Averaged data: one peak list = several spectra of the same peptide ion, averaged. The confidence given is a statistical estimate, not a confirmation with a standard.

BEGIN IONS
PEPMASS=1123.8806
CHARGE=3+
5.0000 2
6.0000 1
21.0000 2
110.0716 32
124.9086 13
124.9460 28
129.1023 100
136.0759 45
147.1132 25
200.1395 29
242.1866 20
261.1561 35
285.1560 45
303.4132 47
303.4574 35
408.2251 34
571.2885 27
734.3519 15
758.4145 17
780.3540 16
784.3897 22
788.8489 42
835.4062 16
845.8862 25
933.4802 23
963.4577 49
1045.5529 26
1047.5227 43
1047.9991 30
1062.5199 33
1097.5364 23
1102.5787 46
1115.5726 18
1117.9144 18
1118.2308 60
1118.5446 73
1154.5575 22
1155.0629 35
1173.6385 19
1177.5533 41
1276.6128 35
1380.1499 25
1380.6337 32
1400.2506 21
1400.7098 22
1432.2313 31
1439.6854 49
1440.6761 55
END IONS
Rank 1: NLGVIN[Deamidated]GRNYDDEDILKYVDVGATYYFNK
Posterior probability: 0.50
Not ruled out: NLGVINGRN[Deamidated]YDDEDILKYVDVGATYYFNK (0.45)
Localization is not certain.
Fragment matches (top candidate):
129.1023 y1-H2O
136.0759 Imm-Y
147.1132 y1
200.1395 a2
242.1866 int. LK
261.1561 y2
285.1560 b3
408.2251 y3
571.2885 y4
734.3519 y5
784.3897 y13(2+)
788.8489 b14(2+)
835.4062 y6
963.4577 y8
1062.5199 y9
1154.5575 b20(2+)
1155.0629 b20(2+) M+1
1177.5533 y10
1276.6128 y11
1439.6854 y12
1440.6761 y12 M+1

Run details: This sample is of Escherichia coli origin. Fragmentation was done with HCD.